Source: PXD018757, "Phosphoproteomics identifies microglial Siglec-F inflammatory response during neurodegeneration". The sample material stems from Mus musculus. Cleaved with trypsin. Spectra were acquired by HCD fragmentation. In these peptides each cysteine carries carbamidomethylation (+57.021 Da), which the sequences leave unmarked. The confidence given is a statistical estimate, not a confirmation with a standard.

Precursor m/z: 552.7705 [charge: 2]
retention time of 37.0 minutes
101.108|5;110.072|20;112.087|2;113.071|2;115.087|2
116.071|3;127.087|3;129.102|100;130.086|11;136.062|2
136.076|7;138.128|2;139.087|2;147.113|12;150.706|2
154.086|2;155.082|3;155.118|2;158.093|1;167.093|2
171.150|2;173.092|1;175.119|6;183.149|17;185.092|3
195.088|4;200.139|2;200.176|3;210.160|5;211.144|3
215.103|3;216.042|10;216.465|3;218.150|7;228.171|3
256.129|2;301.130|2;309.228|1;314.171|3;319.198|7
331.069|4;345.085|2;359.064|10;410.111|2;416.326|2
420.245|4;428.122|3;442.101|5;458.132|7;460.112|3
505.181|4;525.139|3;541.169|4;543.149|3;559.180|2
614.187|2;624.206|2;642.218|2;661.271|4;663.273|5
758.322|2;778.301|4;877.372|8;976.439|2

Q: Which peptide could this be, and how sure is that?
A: KVVDY[+79.9663]TTAK, 0.99

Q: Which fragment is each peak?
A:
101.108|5 a1;110.072|20 n/a;112.087|2 n/a;113.071|2 n/a;115.087|2 n/a
116.071|3 n/a;127.087|3 n/a;129.102|100 y1-18;130.086|11 y1-17;136.062|2 n/a
136.076|7 Imm-Y;138.128|2 n/a;139.087|2 n/a;147.113|12 y1;150.706|2 n/a
154.086|2 n/a;155.082|3 n/a;155.118|2 n/a;158.093|1 n/a;167.093|2 n/a
171.150|2 n/a;173.092|1 n/a;175.119|6 n/a;183.149|17 n/a;185.092|3 n/a
195.088|4 n/a;200.139|2 y2-18;200.176|3 a2;210.160|5 b2-18;211.144|3 b2-17
215.103|3 n/a;216.042|10 Imm-Y(ph);216.465|3 n/a;218.150|7 y2;228.171|3 b2
256.129|2 n/a;301.130|2 n/a;309.228|1 b3-18;314.171|3 int VVD;319.198|7 y3
331.069|4 n/a;345.085|2 n/a;359.064|10 n/a;410.111|2 n/a;416.326|2 n/a
420.245|4 y4;428.122|3 n/a;442.101|5 int DY[+79.9663]T-18;458.132|7 int VDY[+79.9663];460.112|3 int DY[+79.9663]T
505.181|4 n/a;525.139|3 n/a;541.169|4 n/a;543.149|3 n/a;559.180|2 int VDY[+79.9663]T
614.187|2 n/a;624.206|2 n/a;642.218|2 n/a;661.271|4 n/a;663.273|5 y5
758.322|2 n/a;778.301|4 y6;877.372|8 y7;976.439|2 y8

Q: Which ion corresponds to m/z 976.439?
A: m/z 976.439 corresponds to y8, i.e. the last 8 residues (VVDYTTAK), charge 1+.

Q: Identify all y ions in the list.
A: y1, y2, y3, y4, y5, y6, y7 and y8.

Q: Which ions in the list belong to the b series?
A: b2.

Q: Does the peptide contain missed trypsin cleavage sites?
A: n = 1; after K1.